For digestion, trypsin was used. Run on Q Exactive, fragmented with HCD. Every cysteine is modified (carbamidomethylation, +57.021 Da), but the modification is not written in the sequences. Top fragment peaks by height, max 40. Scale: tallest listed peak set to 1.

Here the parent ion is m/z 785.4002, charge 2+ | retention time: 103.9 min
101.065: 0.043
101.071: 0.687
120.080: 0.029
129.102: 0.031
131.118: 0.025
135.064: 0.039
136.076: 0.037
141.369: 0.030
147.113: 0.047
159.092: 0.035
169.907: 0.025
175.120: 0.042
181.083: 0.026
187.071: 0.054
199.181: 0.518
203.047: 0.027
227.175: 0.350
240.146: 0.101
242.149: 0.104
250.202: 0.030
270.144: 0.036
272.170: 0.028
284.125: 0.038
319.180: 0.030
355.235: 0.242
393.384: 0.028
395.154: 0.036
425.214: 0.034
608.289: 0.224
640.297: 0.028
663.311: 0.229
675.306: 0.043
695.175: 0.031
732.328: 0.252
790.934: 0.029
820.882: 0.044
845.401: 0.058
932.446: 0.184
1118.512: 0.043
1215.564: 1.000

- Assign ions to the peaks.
  175.12 y1 +R, 425.21 y3 +SY, 675.31 y5 +SY, 732.33 y6 +G, 932.45 y8 +SL, 1118.51 y10 +GE, 1215.56 y11 +P, 608.29 y11(2+), 227.18 b2 +LL, 355.24 b3 +Q, 663.31 y12-18(2+), 199.18 a2, 187.07 internal-GE, 242.15 internal-LQ, 284.13 internal-PGE, 395.15 internal-GSYS, 101.07 Imm-Q, 136.08 Imm-Y

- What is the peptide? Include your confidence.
  LLQPGESLGSYSYR - near certain

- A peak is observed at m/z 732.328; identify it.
  m/z 732.328 is labelled y6, which refers to the last 6 residues (GSYSYR), charge 1+.

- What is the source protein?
  Prostaglandin-H2 D-isomerase (EGK_07166, G7NEV6), residues 95 to 108 (other genes whose proteins hold it: 1).